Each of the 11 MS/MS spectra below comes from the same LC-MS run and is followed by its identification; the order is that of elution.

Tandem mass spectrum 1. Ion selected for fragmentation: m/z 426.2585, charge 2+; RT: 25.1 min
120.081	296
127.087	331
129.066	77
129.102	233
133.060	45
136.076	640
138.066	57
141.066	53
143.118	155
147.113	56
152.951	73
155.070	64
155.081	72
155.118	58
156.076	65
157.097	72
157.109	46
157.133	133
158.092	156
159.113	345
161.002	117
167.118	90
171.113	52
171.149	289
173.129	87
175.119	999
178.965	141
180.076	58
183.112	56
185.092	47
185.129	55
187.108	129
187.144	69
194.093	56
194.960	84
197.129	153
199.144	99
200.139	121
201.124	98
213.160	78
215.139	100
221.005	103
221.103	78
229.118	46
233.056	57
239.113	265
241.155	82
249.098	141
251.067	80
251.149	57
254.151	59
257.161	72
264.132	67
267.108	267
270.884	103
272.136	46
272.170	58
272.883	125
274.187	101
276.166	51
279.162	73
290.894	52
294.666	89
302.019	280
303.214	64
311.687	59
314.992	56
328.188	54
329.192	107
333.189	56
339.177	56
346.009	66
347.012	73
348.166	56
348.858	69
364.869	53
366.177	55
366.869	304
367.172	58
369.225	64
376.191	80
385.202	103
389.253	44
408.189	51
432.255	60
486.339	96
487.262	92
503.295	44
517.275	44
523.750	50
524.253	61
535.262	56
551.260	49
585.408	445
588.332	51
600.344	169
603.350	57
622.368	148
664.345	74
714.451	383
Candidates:
* HEVVLVR [high]
Bonds covered: 5 of 6
Residues whose order the peaks leave open: V4-L5
What each peak is: y1 +R 175.119, y2 +V 274.187, y4 +VL 486.339, y5 +V 585.408, y6 +E 714.451, b2 +HE 267.108, b3 +V 366.177, y1-H2O 157.109, y1-NH3 158.092, y2-NH3 257.161, b2-H2O 249.098, b3-H2O 348.166, a2 239.113, internal EVV 328.188

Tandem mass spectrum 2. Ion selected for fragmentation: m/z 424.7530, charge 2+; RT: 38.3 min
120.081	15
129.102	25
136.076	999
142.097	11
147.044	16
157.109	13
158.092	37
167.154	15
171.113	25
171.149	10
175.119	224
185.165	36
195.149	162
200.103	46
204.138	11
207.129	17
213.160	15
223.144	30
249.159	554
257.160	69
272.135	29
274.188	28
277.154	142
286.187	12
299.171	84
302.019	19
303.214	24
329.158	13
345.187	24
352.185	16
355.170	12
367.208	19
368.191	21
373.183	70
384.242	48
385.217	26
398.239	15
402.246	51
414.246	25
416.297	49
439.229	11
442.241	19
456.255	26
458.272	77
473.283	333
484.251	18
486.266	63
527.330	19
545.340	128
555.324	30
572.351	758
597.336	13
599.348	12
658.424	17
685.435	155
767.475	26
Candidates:
* YLVAQVR [high]
Bonds covered: 6 of 6
Residues whose order the peaks leave open: none
What each peak is: y1 +R 175.119, y2 +V 274.188, y3 +Q 402.246, y4 +A 473.283, y5 +V 572.351, y6 +L 685.435, b2 +YL 277.154, y1-H2O 157.109, y1-NH3 158.092, y2-NH3 257.160, y3-NH3 385.217, y4-NH3 456.255, y5-NH3 555.324, a2 249.159, internal VA 171.113, internal LV-CO 185.165, internal AQ 200.103, internal LV 213.160, internal VAQ 299.171, internal VAQV 398.239, immonium Y 136.076

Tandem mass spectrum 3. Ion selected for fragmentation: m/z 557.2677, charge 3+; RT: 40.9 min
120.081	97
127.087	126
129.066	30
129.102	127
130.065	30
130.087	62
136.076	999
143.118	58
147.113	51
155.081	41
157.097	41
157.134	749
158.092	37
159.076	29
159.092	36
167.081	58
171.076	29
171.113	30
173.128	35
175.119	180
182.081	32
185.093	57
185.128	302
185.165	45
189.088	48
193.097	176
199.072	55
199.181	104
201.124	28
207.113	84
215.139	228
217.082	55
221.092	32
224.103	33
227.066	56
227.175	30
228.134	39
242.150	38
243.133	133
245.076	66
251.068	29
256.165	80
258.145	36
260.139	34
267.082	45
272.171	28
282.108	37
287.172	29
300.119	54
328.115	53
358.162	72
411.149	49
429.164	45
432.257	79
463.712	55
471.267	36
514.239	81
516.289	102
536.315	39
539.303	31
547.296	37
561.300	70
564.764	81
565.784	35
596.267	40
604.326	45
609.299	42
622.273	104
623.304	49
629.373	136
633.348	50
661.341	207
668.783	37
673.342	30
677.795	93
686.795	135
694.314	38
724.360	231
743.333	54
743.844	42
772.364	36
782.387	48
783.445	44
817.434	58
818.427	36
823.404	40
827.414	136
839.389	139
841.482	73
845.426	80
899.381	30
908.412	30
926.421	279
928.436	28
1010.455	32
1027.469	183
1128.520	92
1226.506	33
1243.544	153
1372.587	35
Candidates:
* ALIEDTTSDYEREK [high]
Bonds covered: 11 of 13
Residues whose order the peaks leave open: A1-L2, R12-E13
What each peak is: y1 +K 147.113, y3 +RE 432.257, y4 +E 561.300, y5 +Y 724.360, y6 +D 839.389, y7 +S 926.421, y7++ 463.712, y8 +T 1027.469, y8++ 514.239, y9 +T 1128.520, y9++ 564.764, y10 +D 1243.544, y10++ 622.273, y11 +E 1372.587, y11++ 686.795, y12++ +I 743.333, b2 +AL 185.128, y1-H2O 129.102, y1-NH3 130.087, y2-H2O 258.145, y7-H2O 908.412, y10-NH3 1226.506, y11-H2O++ 677.795, b9-H2O 928.436, a2 157.134, internal TS-H2O 171.076, internal TS 189.088, internal DT-H2O 199.072, internal LI-CO 199.181, internal IE-CO 215.139, internal DT 217.082, internal ED-H2O 227.066, internal LI 227.175, internal IE 243.133, internal ED 245.076, internal IED 358.162, immonium Y 136.076

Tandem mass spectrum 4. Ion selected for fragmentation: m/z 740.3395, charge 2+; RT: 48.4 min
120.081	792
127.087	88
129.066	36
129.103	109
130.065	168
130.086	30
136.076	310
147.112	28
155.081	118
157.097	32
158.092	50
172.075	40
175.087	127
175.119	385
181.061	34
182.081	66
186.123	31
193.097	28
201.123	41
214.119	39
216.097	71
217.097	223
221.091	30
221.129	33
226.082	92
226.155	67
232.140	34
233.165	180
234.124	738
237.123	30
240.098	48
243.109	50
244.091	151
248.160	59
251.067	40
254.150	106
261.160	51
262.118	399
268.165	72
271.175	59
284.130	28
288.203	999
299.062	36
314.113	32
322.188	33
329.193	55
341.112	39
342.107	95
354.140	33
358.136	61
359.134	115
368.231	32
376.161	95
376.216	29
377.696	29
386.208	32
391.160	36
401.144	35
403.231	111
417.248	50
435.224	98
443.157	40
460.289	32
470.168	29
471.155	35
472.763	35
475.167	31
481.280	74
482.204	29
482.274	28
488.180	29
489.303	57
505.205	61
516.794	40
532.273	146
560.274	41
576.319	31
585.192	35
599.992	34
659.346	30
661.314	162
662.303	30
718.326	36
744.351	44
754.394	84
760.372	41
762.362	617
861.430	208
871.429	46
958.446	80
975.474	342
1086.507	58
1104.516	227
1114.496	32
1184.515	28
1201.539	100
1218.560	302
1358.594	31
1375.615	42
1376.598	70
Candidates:
* NFNENVTEEDLR [high]
Bonds covered: 10 of 11
Residues whose order the peaks leave open: N1-F2
What each peak is: y1 +R 175.119, y2 +L 288.203, y3 +D 403.231, y4 +E 532.273, y5 +E 661.314, y6 +T 762.362, y7 +V 861.430, y8 +N 975.474, y9 +E 1104.516, y10 +N 1218.560, b2 +NF 262.118, b3 +N 376.161, b4 +E 505.205, y1-NH3 158.092, y2-NH3 271.175, y6-H2O 744.351, y8-NH3 958.446, y9-H2O 1086.507, y10-NH3 1201.539, b3-NH3 359.134, b4-NH3 488.180, a2 234.124, internal NV-CO 186.123, internal VT 201.123, internal NV 214.119, internal NE-CO 216.097, internal NE-H2O 226.082, internal NE 244.091, internal NEN 358.136, internal FNE 391.160, internal TEED 475.167, immonium F 120.081

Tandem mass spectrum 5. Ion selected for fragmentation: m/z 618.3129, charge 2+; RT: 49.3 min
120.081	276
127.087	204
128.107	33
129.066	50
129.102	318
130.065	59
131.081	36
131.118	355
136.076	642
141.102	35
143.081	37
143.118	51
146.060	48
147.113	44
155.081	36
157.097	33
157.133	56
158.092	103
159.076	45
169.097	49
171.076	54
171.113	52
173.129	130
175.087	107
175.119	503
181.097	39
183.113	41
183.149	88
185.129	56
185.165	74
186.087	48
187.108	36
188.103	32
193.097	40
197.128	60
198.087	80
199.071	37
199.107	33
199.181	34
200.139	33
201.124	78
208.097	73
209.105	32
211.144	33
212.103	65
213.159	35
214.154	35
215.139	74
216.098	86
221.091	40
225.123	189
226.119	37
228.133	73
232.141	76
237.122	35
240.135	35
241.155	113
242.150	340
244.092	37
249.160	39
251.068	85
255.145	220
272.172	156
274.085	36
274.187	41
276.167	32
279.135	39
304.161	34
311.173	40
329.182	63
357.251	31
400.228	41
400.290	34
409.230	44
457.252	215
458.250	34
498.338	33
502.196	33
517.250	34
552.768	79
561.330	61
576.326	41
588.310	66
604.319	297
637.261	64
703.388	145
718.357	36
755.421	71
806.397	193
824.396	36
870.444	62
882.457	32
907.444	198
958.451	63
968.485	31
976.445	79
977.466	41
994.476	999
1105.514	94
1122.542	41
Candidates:
* IQSTCVFGGAPR [fairly high]
What each peak is: y1 +R 175.119, y2 +P 272.172, y4 +GA 400.228, y5 +G 457.252, y6 +F 604.319, y7 +V 703.388, y8 +C 806.397, y9 +T 907.444, y10 +S 994.476, y11 +Q 1122.542, b2 +IQ 242.150, b3 +S 329.182, y1-NH3 158.092, y2-NH3 255.145, y11-NH3 1105.514, y11-H2O++ 552.768, b2-NH3 225.123, b3-H2O 311.173, a2 214.154, internal GA 129.066, internal AP-CO 141.102, internal AP 169.097, internal GGA 186.087, internal QS-CO 188.103, internal QS-H2O 198.087, internal QS 216.098, internal GAP 226.119, immonium F 120.081

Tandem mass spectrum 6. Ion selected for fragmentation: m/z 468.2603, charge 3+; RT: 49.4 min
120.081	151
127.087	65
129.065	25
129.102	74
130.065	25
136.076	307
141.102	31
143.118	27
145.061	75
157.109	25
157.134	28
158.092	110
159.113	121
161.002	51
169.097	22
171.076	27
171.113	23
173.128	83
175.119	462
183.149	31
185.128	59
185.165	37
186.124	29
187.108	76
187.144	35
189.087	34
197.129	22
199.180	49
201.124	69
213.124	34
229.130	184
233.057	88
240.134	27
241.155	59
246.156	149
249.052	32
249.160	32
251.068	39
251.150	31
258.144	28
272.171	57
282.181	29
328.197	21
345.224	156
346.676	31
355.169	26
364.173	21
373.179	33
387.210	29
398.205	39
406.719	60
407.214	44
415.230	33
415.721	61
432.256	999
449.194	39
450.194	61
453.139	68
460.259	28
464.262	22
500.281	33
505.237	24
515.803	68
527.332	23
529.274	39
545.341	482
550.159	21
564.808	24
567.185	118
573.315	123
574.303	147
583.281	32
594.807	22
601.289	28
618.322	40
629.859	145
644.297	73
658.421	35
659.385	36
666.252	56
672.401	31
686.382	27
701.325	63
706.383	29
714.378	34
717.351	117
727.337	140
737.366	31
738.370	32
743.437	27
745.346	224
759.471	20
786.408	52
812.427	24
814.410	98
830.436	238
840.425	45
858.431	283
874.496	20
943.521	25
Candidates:
* GSIDRDTLISVAR [high]
Bonds covered: 11 of 12
Residues whose order the peaks leave open: G1-S2
What each peak is: y1 +R 175.119, y2 +A 246.156, y3 +V 345.224, y4 +S 432.256, y5 +I 545.341, y6 +L 658.421, y7 +T 759.471, y8 +D 874.496, y9++ +R 515.803, y10++ +D 573.315, y11++ +I 629.859, b2 +GS 145.061, b3 +I 258.144, b5 +DR 529.274, b6 +D 644.297, b7 +T 745.346, b8 +L 858.431, y1-H2O 157.109, y1-NH3 158.092, y2-NH3 229.130, y3-NH3 328.197, y4-NH3 415.230, y5-H2O 527.332, y10-NH3++ 564.808, b3-H2O 240.134, b7-H2O 727.337, b7-H2O++ 364.173, b8-H2O 840.425, a7 717.351, a8 830.436, internal VA-CO 143.118, internal SV-CO 159.113, internal SV-H2O 169.097, internal VA 171.113, internal SI-CO 173.128, internal SV 187.108, internal SI 201.124

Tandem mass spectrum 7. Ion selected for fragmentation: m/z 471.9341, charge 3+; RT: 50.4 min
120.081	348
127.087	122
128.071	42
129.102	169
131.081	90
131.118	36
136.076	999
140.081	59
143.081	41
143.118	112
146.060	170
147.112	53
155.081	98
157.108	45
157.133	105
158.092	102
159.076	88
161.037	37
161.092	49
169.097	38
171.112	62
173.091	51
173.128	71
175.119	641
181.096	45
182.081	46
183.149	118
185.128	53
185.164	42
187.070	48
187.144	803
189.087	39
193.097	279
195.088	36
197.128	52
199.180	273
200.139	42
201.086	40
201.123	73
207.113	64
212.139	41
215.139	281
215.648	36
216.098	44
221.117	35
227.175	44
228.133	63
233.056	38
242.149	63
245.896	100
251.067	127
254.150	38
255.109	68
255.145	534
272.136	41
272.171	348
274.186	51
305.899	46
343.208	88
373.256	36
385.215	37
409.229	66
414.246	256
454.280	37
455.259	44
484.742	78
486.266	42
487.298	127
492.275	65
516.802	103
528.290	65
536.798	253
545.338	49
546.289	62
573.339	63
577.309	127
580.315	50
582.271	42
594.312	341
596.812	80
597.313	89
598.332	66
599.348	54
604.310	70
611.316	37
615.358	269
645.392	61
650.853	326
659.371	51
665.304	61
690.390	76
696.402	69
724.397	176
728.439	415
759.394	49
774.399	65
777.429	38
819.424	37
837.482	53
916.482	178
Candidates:
* LLDRPELYAAPR [high]
Bonds covered: 10 of 11
Residues whose order the peaks leave open: P5-E6
What each peak is: y1 +R 175.119, y2 +P 272.171, y3 +A 343.208, y4 +A 414.246, y5 +Y 577.309, y6 +L 690.390, y8 +PE 916.482, y9++ +R 536.798, y10++ +D 594.312, y11++ +L 650.853, b2 +LL 227.175, b6 724.397, b7 +L 837.482, y1-H2O 157.108, y1-NH3 158.092, y2-NH3 255.145, y9-NH3++ 528.290, a2 199.180, a6 696.402, internal AA 143.081, internal AP 169.097, internal DR 272.136, immonium Y 136.076

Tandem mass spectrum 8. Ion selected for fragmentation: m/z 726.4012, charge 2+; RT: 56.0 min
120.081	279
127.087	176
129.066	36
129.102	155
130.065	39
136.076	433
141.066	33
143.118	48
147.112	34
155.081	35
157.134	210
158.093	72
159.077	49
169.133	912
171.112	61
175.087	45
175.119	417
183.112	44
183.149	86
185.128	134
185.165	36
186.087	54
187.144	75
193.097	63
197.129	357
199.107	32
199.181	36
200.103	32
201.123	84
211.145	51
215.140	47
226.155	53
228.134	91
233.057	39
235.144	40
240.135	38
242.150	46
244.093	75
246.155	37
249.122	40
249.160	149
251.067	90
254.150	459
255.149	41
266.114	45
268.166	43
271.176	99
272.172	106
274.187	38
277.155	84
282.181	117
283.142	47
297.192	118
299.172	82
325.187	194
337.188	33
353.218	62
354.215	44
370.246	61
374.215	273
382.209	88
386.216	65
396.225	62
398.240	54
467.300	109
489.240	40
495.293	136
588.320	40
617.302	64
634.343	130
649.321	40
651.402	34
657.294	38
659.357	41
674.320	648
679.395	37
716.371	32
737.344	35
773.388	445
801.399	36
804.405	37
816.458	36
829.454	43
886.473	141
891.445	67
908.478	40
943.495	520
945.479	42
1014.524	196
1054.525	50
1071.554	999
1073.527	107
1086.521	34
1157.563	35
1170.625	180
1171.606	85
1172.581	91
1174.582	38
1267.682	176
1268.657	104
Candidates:
* ALPVGAGLVGQDQAR [high]
Bonds covered: 13 of 14
Residues whose order the peaks leave open: A1-L2
What each peak is: y1 +R 175.119, y2 +A 246.155, y3 +Q 374.215, y4 +D 489.240, y5 +Q 617.302, y6 +G 674.320, y7 +V 773.388, y8 +L 886.473, y9 +G 943.495, y10 +A 1014.524, y11 +G 1071.554, y12 +V 1170.625, y13 +P 1267.682, y13++ 634.343, b2 +AL 185.128, b3 +P 282.181, y1-NH3 158.093, y6-NH3 657.294, y11-NH3 1054.525, a2 157.134, internal GA 129.066, internal GL-CO 143.118, internal PV-CO 169.133, internal GL 171.112, internal LP-CO 183.149, internal GQ 186.087, internal PV 197.129, internal QA 200.103, internal LP 211.145, internal VGA 228.134, internal AGL 242.150, internal QD 244.093, internal PVG 254.150, internal GAGL 299.172, internal PVGA 325.187, internal PVGAG 382.209, internal LVGQ 398.240, internal PVGAGL 495.293

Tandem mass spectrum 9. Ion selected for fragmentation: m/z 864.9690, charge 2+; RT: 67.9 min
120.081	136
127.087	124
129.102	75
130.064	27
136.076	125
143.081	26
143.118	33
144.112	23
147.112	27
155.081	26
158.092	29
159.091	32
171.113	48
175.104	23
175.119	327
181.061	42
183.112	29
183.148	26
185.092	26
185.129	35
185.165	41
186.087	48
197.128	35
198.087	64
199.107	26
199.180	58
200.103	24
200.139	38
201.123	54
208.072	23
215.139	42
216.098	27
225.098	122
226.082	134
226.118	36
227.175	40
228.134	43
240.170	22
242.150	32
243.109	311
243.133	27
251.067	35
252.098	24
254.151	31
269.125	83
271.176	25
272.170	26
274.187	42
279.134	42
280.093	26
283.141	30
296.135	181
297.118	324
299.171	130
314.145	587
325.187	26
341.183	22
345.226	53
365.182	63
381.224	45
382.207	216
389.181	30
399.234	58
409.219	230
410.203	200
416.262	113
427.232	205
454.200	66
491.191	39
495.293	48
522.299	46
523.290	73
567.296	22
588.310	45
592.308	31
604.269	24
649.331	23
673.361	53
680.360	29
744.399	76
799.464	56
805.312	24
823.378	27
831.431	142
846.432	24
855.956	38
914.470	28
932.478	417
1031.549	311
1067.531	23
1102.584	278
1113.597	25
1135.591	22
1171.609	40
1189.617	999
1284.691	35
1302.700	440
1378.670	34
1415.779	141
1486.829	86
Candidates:
* QNALISAVTSAQEAAVR [high]
Bonds covered: 14 of 16
Residues whose order the peaks leave open: Q1-N2, Q12-E13
What each peak is: y1 +R 175.119, y2 +V 274.187, y3 +A 345.226, y4 +A 416.262, y6 +QE 673.361, y7 +A 744.399, y8 +S 831.431, y9 +T 932.478, y10 +V 1031.549, y11 +A 1102.584, y12 +S 1189.617, y13 +I 1302.700, y14 +L 1415.779, y15 +A 1486.829, b2 +QN 243.109, b3 +A 314.145, b4 +L 427.232, y1-NH3 158.092, y4-NH3 399.234, y9-H2O 914.470, y12-H2O 1171.609, y13-H2O 1284.691, b2-H2O 225.098, b2-NH3 226.082, b3-H2O 296.135, b3-NH3 297.118, b4-H2O 409.219, b4-NH3 410.203, b5-H2O 522.299, b5-NH3 523.290, precursor-H2O++ 855.956, internal AA 143.081, internal AV-CO 143.118, internal AV 171.113, internal IS-H2O 183.112, internal AL 185.129, internal NA 186.087, internal LI-CO 199.180, internal AQ 200.103, internal IS 201.123, internal LI 227.175, internal AAV 242.150, internal NAL 299.171

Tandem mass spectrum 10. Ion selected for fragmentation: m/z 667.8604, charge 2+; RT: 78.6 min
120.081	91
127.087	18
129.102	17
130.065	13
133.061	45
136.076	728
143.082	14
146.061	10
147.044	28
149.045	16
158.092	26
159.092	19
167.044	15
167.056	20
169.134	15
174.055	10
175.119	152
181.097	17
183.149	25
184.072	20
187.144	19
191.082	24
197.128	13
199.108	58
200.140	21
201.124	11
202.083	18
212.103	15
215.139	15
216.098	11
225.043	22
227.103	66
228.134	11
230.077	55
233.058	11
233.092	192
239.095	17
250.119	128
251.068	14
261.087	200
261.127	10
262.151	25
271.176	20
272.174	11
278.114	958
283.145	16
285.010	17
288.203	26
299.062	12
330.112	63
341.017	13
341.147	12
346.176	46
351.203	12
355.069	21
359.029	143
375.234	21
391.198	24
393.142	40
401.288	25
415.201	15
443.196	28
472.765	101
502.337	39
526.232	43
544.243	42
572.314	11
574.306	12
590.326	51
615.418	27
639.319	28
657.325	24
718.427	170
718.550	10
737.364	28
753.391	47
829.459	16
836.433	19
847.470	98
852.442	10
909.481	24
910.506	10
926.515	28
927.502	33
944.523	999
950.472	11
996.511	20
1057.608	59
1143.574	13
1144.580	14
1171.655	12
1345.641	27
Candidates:
* YNIPECLTILR [fairly high]
What each peak is: y1 +R 175.119, y2 +L 288.203, y3 +I 401.288, y4 +T 502.337, y5 +L 615.418, y6 +C 718.427, y7 +E 847.470, y8 +P 944.523, y8++ 472.765, y9 +I 1057.608, y10 +N 1171.655, b2 +YN 278.114, b3 +I 391.198, y1-NH3 158.092, y2-NH3 271.176, y6-NH3++ 351.203, y7-H2O 829.459, y8-H2O 926.515, y8-NH3 927.502, b2-NH3 261.087, b10-NH3 1143.574, a2 250.119, internal LT-CO 187.144, internal LT-H2O 197.128, internal PE-CO 199.108, internal NI-CO 200.140, internal LT 215.139, internal PE 227.103, internal NI 228.134, internal EC 233.058, internal PEC 330.112, internal IPEC 443.196, internal PECLT 544.243, internal PECLTI 657.325, immonium Y 136.076, b10-NH3 iso1 1144.580

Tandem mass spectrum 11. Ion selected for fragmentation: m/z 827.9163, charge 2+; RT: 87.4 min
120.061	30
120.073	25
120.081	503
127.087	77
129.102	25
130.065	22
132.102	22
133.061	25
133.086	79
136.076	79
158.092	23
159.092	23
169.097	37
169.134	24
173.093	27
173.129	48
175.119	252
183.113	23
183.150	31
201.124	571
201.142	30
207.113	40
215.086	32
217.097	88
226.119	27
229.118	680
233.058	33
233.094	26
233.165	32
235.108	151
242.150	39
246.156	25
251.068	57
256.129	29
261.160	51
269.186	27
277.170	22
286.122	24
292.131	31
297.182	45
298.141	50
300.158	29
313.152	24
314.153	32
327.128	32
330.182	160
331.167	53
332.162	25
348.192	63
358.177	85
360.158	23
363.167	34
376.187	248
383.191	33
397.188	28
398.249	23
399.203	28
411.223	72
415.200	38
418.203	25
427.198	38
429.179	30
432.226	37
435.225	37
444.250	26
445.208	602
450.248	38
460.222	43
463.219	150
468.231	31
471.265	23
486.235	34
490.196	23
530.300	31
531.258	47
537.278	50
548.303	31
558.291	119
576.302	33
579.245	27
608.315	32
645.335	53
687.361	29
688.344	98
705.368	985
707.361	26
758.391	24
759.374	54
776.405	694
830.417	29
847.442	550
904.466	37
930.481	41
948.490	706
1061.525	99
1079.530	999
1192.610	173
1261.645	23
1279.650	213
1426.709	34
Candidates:
* DLFSIMTAAPASGFAR [high]
Bonds covered: 13 of 15
Residues whose order the peaks leave open: D1-L2, G13-F14
What each peak is: y1 +R 175.119, y2 +A 246.156, y4 +GF 450.248, y5 +S 537.278, y6 +A 608.315, y7 +P 705.368, y8 +A 776.405, y9 +A 847.442, y10 +T 948.490, y11 +M 1079.530, y12 +I 1192.610, y13 +S 1279.650, y14 +F 1426.709, b2 +DL 229.118, b3 +F 376.187, b4 +S 463.219, b5 +I 576.302, y1-NH3 158.092, y7-H2O 687.361, y7-NH3 688.344, y8-H2O 758.391, y8-NH3 759.374, y9-NH3 830.417, y10-H2O 930.481, y11-H2O 1061.525, y11-H2O++ 531.258, y13-H2O 1261.645, b3-H2O 358.177, b4-H2O 445.208, b5-H2O 558.291, a2 201.124, a3 348.192, a4 435.225, internal AP 169.097, internal TA 173.093, internal FS-CO 207.113, internal MT-H2O 215.086, internal FS-H2O 217.097, internal MT 233.094, internal LF-CO 233.165, internal FS 235.108, internal PAS 256.129, internal LF 261.160, internal SGF 292.131, internal PASG 313.152, internal SIM-H2O 314.153, internal SIM 332.162, internal ASGF 363.167, internal PASGF 460.222, immonium F 120.081

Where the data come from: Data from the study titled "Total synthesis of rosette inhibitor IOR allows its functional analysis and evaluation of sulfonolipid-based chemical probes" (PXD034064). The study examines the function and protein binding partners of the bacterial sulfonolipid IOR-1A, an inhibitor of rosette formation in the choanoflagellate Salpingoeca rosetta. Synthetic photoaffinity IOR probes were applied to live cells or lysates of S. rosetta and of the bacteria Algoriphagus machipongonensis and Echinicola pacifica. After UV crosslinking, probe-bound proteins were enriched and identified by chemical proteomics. The protease here was trypsin.